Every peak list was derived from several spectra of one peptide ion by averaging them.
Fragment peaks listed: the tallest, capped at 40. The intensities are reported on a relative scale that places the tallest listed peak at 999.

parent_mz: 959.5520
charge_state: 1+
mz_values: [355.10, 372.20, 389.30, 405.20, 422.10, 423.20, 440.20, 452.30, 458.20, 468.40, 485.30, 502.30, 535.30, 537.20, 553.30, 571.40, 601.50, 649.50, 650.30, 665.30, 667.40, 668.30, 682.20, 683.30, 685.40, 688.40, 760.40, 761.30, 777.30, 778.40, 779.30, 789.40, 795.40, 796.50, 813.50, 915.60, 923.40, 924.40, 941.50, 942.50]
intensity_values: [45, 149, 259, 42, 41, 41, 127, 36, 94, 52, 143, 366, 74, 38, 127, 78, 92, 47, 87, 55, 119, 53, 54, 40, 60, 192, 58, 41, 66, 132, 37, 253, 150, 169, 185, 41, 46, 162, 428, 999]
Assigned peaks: 389.30 (y3 +NQK) | 502.30 (y4 +I) | 601.50 (y5 +V) | 688.40 (y6 +S) | 789.40 (y7 +T) | 458.20 (b5) | 813.50 (b8 +INQ) | 372.20 (y3-NH3) | 485.30 (y4-NH3) | 440.20 (b5-H2O) | 553.30 (b6-H2O) | 667.40 (b7-H2O) | 795.40 (b8-H2O) | 941.50 (p-H2O) | 942.50 (p-NH3) | 668.30 (b7-H2O M+1)
Candidate: GLTSVINQK (99%)
Modifications: none; Elemental formula: C41H74N12O14; Explained intensity: 71%; Organism: Rattus norvegicus; Residues whose order the peaks leave open: G1-L2, N7-Q8

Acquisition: This one is from Rattus norvegicus. Spectra were acquired by CID fragmentation. Expect fragment mass errors of up to 0.5 m/z.